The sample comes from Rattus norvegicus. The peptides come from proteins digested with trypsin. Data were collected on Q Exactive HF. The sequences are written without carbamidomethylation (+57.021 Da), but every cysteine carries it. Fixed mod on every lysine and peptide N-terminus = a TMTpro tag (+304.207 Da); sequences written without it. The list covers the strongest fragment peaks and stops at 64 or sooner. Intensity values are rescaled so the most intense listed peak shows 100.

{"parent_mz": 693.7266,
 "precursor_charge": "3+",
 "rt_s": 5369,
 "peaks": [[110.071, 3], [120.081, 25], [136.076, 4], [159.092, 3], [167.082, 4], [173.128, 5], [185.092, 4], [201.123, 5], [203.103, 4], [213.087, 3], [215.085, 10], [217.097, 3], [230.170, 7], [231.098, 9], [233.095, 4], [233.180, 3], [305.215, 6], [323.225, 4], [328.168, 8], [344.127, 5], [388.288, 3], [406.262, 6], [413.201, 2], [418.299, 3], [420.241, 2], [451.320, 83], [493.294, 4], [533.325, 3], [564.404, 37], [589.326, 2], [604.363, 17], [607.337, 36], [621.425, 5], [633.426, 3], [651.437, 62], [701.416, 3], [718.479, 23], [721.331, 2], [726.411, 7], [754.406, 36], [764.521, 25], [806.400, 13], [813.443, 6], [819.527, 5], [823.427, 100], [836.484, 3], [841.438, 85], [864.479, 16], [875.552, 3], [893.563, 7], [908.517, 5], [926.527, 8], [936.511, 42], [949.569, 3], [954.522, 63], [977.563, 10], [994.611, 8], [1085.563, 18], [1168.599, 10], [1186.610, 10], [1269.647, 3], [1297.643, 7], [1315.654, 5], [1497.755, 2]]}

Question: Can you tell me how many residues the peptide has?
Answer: The peptide is 13 residues long.

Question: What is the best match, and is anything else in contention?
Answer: TSNFSLMTELSIK [very high, 99%]

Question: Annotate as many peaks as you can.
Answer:
823.427,b5-18
841.438,b5
451.320,y1
954.522,b6
651.437,y3
936.511,b6-18
564.404,y2
607.337,b3
754.406,b4
764.521,y4
120.081,immonium F
1085.563,b7
1168.599,b8-18
1186.610,b8
215.085,internal MT-18
231.098,internal TE
926.527,a6
994.611,y6
726.411,a4
893.563,y5
1297.643,b9-18
305.215,whole tag
406.262,b1
813.443,a5
1315.654,b9
201.123,internal SL
173.128,internal SL-28
493.294,b2
233.095,internal MT
203.103,internal TE-28
633.426,y3-18
213.087,internal TE-18
875.552,y5-18
1497.755,b11-18
589.326,b3-18